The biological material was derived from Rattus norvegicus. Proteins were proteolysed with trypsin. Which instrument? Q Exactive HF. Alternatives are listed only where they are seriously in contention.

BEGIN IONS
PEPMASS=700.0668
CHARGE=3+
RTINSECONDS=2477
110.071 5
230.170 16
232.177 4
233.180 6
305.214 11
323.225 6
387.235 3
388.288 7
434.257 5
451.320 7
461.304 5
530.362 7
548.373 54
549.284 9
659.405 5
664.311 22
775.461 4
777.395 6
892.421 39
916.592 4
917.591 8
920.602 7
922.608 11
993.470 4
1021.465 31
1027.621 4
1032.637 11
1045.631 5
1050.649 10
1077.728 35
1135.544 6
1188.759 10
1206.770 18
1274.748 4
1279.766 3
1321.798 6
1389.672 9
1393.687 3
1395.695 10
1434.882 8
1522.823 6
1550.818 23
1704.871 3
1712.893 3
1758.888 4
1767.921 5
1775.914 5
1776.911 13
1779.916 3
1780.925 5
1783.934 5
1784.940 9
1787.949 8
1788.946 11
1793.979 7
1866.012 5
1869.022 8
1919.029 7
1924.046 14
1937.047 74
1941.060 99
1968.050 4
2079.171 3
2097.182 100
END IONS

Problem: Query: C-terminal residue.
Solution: K, lysine.

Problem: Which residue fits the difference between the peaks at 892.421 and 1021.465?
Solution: Observed difference: 129.044. Matching residue: glutamate (E). Residue mass: 129.043.

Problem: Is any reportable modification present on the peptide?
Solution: Yes, as follows: a TMTpro tag on the N-terminus, a TMTpro tag on K8 and a TMTpro tag on K10.

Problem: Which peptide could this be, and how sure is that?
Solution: {"[TMTpro]-EDDIDEPK[TMTpro]PK[TMTpro]": "99%"}

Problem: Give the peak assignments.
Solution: 305.214 [cleaved tag] | 434.257 [b1] | 451.320 [y1] | 530.362 [y2-H2O] | 548.373 [y2] | 549.284 [b2] | 659.405 [internal-EPK[TMTpro]] | 664.311 [b3] | 775.461 [y8++] | 777.395 [b4] | 892.421 [b5] | 993.470 [a6] | 1021.465 [b6] | 1077.728 [y4] | 1188.759 [y5-H2O] | 1206.770 [y5] | 1321.798 [y6] | 1434.882 [y7] | 1522.823 [a8] | 1550.818 [b8]

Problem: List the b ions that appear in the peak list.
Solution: b1, b2, b3, b4, b5, b6 and b8.

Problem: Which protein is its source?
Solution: Cell division cycle and apoptosis regulator protein 1 (Ccar1, D4A2P1), residues 816 to 825.